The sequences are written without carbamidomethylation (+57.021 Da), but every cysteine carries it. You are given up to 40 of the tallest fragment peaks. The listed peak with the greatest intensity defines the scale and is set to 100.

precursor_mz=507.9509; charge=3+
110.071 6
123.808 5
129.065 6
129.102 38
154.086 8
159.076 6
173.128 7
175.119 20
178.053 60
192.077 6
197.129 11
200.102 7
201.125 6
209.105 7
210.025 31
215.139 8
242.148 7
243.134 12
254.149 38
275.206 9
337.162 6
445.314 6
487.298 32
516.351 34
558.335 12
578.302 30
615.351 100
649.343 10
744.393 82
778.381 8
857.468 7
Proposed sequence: AHGAALGAEEVAAVKK (confident, 99%)
Mods: none
Formula: C66H112N20O21
Precursor mass error: -0.1 ppm
Matched intensity: 25%
Protein match: Transketolase (RAM_14275, A0A9R0NVE1)
Stretches of unproven order: A1-H2, G3-A4, A5-G7, E10-V11, A13-V14
Assignments:
* 275.206 = y2+
* 445.314 = y4+
* 516.351 = y5+
* 209.105 = b2+
* 337.162 = b4+
* 578.302 = b7+
* 649.343 = b8+
* 778.381 = b9+
* 129.102 = y1-H2O+
* 110.071 = imm(H)

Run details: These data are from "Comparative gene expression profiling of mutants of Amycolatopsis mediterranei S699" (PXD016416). The sample under study is from Amycolatopsis mediterranei S699. Recorded for this sample: material: cells. The enzyme used for digestion was trypsin. Spectra from Q Exactive.